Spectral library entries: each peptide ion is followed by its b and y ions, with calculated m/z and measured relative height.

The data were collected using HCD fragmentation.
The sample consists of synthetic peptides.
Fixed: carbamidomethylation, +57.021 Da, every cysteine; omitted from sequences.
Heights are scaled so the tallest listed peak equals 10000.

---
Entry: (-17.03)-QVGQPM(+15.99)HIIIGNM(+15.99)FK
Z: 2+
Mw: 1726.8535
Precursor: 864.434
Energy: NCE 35
mz: [147.11,211.11,268.13,294.18,396.19,441.22,493.24,502.26,544.80,555.26,612.28,618.32,640.28,644.33,666.84,725.37,777.33,838.45,890.42,951.53,1003.50,1088.59,1116.59,1173.61,1235.63,1287.65]
rel: [5601,2700,1700,7300,10000,2200,2200,900,1700,1300,6699,4199,600,800,1801,4399,4399,5801,3401,2400,2600,2000,1300,600,300,700]
label: ["y1","b2","b3","y2","b4","y3","b5","b9 2+","y9 2+","y4","y5","y10 2+","b6","b12 2+","y11 2+","y6","b7","y7","b8","y8","b9","y9","b10","b11","y10","b12"]

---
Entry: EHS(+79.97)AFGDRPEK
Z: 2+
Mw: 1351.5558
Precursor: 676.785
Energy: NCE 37
mz: [147.11,267.11,276.16,373.21,529.31,701.36,848.43,919.46]
rel: [700,10000,500,1200,3000,5801,5698,5298]
label: ["y1","b2","y2","y3","y4","y6","y7","y8"]

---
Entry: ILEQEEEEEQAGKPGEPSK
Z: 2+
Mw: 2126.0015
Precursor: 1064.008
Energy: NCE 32
mz: [147.11,227.18,234.14,331.20,356.22,460.24,484.28,517.26,613.32,614.31,742.41,757.85,799.43,822.37,870.47,886.40,950.92,998.53,1000.45,1007.47,1127.57,1129.49,1256.61,1328.59,1385.65,1514.70,1643.74,1771.80,1796.82,1900.84]
rel: [400,2000,600,4900,800,200,500,500,700,10000,1000,200,2500,300,1700,400,700,900,600,400,1300,500,1000,400,1100,900,600,100,100,100]
label: ["y1","b2","y2","y3","b3","y4","b4","y5","b5","y6","y7","y14 2+","y8","y15 2+","y9","y16 2+","y17 2+","y10","b8","y18 2+","y11","b9","y12","b11","y13","y14","y15","y16","b16","y17"]

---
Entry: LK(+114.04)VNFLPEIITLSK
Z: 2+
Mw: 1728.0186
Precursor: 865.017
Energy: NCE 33
mz: [147.11,234.14,347.23,356.23,448.28,455.30,528.30,561.36,569.34,584.84,674.44,691.91,716.41,803.49,808.47,829.49,900.54,926.55,1013.62,1055.59,1160.69,1168.67,1274.74,1281.76,1373.80,1382.80]
rel: [400,1500,800,2900,2900,3101,200,1600,400,200,900,200,1400,300,700,2200,10000,300,3301,700,2200,500,4600,200,5801,100]
label: ["y1","y2","y3","b2","y4","b3","b8 2+","y5","b4","b9 2+","y6","b11 2+","b5","y7","y13 2+","b6","y8","b7","y9","b8","y10","b9","y11","b10","y12","b11"]